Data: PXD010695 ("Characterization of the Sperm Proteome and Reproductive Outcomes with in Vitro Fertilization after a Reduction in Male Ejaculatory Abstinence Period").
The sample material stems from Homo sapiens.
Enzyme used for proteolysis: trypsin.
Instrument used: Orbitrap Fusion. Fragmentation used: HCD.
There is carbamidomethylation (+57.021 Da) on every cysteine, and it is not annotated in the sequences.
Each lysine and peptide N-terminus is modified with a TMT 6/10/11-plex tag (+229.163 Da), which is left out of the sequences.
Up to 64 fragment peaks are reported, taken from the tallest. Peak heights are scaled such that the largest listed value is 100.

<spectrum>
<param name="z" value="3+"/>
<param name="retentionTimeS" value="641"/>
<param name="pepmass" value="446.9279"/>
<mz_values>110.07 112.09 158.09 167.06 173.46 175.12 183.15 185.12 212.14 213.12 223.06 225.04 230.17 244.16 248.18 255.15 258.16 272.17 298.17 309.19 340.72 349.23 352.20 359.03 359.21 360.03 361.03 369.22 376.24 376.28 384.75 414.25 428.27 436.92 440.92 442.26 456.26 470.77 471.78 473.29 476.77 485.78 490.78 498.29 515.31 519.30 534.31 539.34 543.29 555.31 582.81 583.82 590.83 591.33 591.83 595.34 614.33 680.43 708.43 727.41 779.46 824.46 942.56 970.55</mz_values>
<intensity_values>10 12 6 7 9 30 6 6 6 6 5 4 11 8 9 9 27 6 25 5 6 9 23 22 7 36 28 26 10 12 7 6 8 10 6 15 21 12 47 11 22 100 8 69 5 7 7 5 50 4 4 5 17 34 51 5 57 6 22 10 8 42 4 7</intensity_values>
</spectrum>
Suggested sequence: ERPLASSPPR
ID confidence: 99%
Mods: only the fixed ones
Monoisotopic mass: 1337.7618 Da
Precursor mass error: +0.0 ppm
Cleavages seen: 9 of 9
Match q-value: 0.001
Taxon: Homo sapiens
Peak labels: b7^2 at 485.78 | b2-NH3 at 498.29 | y6 at 614.33 | y5 at 543.29 | y8 at 824.46 | y1 at 175.12 | b2^2 at 258.16 | y3 at 369.22 | b3-NH3^2 at 298.17 | y3-NH3 at 352.20 | b4-NH3 at 708.43 | b7-H2O^2 at 476.77 | y4 at 456.26 | b6^2 at 442.26 | imm R-NH3 at 112.09 | tag ion at 230.17 | y7 at 727.41 | y2-NH3 at 255.15 | y9^2 at 490.78 | b5-NH3 at 779.46 | b7 at 970.55 | b1 at 359.21 | b8^2 at 534.31 | y2 at 272.17 | y3^2 at 185.12 | precursor-H2O^3 at 440.92 | y1-NH3 at 158.09 | b2 at 515.31 | b3-NH3 at 595.34 | a7 at 942.56